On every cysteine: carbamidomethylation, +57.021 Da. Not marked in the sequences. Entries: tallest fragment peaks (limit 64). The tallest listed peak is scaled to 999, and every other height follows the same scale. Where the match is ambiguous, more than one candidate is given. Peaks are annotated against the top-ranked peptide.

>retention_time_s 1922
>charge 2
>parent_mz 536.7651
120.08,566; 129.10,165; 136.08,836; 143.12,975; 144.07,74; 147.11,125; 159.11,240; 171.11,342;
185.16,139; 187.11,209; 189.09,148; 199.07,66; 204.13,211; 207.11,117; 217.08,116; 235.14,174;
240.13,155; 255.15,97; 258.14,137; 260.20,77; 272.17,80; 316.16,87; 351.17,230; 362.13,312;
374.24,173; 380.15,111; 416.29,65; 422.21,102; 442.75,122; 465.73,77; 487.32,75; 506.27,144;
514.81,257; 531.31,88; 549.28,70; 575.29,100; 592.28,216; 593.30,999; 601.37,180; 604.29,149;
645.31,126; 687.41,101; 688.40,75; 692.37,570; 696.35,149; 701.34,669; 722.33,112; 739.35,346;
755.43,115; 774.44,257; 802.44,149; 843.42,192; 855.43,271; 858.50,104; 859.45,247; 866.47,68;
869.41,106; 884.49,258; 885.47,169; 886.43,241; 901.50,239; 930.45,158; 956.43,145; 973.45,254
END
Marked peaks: 120.08 imm(F), 739.35 y(5), 973.45 y(7), 886.43 y(6), 159.11 a(2), 592.28 y(4), 187.11 b(2), 129.10 y(1)-H2O, 956.43 y(7)-NH3, 147.11 y(1), 722.33 y(5)-NH3, 316.16 b(3)-H2O
Candidates, best first: {"VSFFCK[Carbamyl]NK": 0.90}
Molecular formula: C48H73N13O13S
Explained intensity: 20%
Bond coverage: 5 of 7
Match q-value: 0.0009
Taxon: Homo sapiens
Neutral mass: 1071.516 Da
Residues whose order the peaks leave open: C5-N7

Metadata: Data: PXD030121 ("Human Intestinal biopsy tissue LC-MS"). Origin (species): Homo sapiens. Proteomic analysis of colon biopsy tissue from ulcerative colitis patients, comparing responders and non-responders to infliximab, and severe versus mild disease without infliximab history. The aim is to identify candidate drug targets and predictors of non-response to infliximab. The sample: material: colon biopsy tissue; clinical group: severe ulcerative colitis; treatment: none (no infliximab history). The peptides come from proteins digested with trypsin. Mass spectrometer Orbitrap Exploris 480, fragmentation HCD.